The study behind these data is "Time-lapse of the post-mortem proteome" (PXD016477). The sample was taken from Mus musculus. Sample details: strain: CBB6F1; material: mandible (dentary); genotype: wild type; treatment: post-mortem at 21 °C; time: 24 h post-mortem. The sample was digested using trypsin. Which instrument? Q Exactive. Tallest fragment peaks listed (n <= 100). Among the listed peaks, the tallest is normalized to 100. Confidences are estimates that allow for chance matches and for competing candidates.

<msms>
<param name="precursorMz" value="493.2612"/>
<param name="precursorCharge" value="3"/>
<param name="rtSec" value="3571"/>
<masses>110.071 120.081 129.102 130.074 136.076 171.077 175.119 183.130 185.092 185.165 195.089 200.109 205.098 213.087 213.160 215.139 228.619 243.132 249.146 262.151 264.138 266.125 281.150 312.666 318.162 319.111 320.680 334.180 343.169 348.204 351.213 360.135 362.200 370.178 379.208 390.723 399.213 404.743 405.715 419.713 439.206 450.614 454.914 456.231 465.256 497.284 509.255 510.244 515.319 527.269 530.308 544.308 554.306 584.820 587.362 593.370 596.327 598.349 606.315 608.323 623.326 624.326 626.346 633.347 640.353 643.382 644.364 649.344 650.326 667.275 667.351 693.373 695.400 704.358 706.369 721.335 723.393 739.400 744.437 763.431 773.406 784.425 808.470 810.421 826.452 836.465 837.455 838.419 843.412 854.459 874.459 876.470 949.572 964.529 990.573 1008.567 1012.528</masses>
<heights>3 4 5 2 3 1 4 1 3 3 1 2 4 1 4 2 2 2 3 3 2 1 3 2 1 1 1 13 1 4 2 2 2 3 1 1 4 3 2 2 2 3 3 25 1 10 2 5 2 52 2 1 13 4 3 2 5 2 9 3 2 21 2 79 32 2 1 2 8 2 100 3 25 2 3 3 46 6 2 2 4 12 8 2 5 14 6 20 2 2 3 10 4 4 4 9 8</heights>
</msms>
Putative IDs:
1. DPPRWSVLAGHSR [99%]
Modified residues: none | Molecular formula: C65H100N22O18 | Mass error: +2.1 ppm | Share of listed intensity explained: 49% | Cleavages seen: 12 of 12 | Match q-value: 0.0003 | Taxon: Mus musculus | Residues the ladder does not order: none
Peaks accounted for:
* 633.347 = y11++
* 527.269 = y5
* 723.393 = int(PPRWSV)
* 640.353 = y6
* 456.231 = y4
* 624.326 = int(PPRWS)
* 838.419 = b7
* 1012.528 = y9
* 826.452 = y8
* 510.244 = y5-NH3
* 399.213 = y3
* 584.820 = y10++
* 175.119 = y1
* 185.092 = a2
* 110.071 = Imm-H
* 262.151 = y2
* 721.335 = b6-H2O
* 370.178 = b6++
* 454.914 = y12+++
* 264.138 = y5++
* 623.326 = y6-NH3
* 439.206 = y4-NH3
* 200.109 = y3++
* 810.421 = a7
* 228.619 = y4++
* 509.255 = y5-H2O
* 419.713 = b7++
* 351.213 = int(PPR)
* 266.125 = int(AGH)
* 379.208 = int(LAGH)
* 213.087 = b2
* 320.680 = y6++